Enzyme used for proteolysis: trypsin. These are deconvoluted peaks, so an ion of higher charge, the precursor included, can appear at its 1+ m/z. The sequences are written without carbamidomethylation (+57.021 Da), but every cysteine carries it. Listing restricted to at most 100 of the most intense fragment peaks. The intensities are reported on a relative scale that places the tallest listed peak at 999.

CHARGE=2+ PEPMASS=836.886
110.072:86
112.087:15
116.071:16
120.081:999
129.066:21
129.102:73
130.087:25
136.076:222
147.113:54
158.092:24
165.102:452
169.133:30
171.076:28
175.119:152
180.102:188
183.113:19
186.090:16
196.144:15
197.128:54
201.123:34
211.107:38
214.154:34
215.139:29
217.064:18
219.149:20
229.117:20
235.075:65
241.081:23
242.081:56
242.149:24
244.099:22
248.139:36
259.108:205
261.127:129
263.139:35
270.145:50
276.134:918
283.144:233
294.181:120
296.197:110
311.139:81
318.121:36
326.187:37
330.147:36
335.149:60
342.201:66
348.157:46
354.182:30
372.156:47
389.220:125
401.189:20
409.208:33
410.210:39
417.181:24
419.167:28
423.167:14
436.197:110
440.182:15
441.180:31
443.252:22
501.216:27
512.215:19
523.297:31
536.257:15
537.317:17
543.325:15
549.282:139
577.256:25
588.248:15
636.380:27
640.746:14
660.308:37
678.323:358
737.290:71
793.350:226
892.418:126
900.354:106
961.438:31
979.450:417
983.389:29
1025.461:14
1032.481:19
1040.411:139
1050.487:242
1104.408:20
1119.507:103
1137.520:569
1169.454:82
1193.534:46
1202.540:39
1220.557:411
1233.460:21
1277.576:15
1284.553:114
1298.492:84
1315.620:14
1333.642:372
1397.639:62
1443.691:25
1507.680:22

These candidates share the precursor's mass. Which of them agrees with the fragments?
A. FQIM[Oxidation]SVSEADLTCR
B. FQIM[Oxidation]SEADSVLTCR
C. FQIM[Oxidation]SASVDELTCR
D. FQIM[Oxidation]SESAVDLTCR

C
A count of matched b and y ions gives 11 for A, 11 for B, 15 for C and 11 for D.

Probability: 0.99
Assignments: 112.09 imm. R-NH3 | 120.08 imm. F | 158.09 y1-NH3 | 175.12 y1 | 197.13 int(LT-H2O) | 214.15 int(QI-CO) | 215.14 int(LT) | 217.06 int(M[Oxidation]S-H2O) | 235.08 int(M[Oxidation]S) | 242.15 int(QI) | 248.14 a2 | 259.11 b2-NH3 | 261.13 int(IM[Oxidation]) | 276.13 b2 | 318.12 y2-NH3 | 330.15 int(IM[Oxidation]S-H2O) | 335.15 y2 | 348.16 int(IM[Oxidation]S) | 389.22 b3 | 419.17 y3-NH3 | 436.20 y3 | 536.26 b4 | 549.28 y4 | 660.31 y5-H2O | 678.32 y5 | 793.35 y6 | 892.42 y7 | 961.44 y8-H2O | 979.45 y8 | 1032.48 y9-H2O | 1050.49 y9 | 1119.51 y10-H2O | 1137.52 y10 | 1220.56 b11-NH3 | 1284.55 y11 | 1333.64 y12-CH4SO | 1397.64 y12 | 1507.68 y13-H2O